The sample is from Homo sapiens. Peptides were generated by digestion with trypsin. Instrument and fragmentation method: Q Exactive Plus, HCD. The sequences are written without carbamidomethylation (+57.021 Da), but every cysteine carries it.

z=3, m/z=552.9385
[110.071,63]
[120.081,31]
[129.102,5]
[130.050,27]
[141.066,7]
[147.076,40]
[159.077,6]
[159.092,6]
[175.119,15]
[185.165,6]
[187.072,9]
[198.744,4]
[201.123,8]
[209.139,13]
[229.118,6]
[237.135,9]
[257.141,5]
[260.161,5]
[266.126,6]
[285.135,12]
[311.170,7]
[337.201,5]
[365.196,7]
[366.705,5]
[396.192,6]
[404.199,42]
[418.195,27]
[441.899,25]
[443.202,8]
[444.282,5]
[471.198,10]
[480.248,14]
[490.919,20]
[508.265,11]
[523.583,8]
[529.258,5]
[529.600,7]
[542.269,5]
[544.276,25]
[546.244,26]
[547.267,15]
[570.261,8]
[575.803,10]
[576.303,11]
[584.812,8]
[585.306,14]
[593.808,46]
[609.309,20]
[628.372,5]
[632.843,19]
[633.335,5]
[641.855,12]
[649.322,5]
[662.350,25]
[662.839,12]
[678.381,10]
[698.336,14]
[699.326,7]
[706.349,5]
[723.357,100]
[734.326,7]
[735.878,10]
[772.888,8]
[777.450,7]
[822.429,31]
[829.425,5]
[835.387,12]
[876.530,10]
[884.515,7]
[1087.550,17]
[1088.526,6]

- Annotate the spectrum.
  175.119  y1 +R
508.265  y3 +FW
609.309  y4 +T
723.357  y5 +N
822.429  y6 +V
480.248  y7++ +H
1087.550  y9 +GA
544.276  y9++
593.808  y10++ +V
662.350  y11++ +H
441.899  y11+++
735.878  y12++ +F
490.919  y12+++
529.258  y13+++ +D
187.072  b2 +AD
471.198  b4 +FH
570.261  b5 +V
698.336  b7 +GA
835.387  b8 +H
418.195  b8++
584.812  y10-H2O++
585.306  y10-NH3++
159.077  a2
443.202  a4
542.269  a5
547.267  parent-NH3+++
209.139  int HV-CO
237.135  int HV
257.141  int FH-CO
266.126  int GAH
285.135  int FH
365.196  int HVGA
110.071  immonium H
120.081  immonium F
159.092  immonium W

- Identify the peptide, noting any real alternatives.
  * ADFHVGAHVNTFWR (very high, 99%)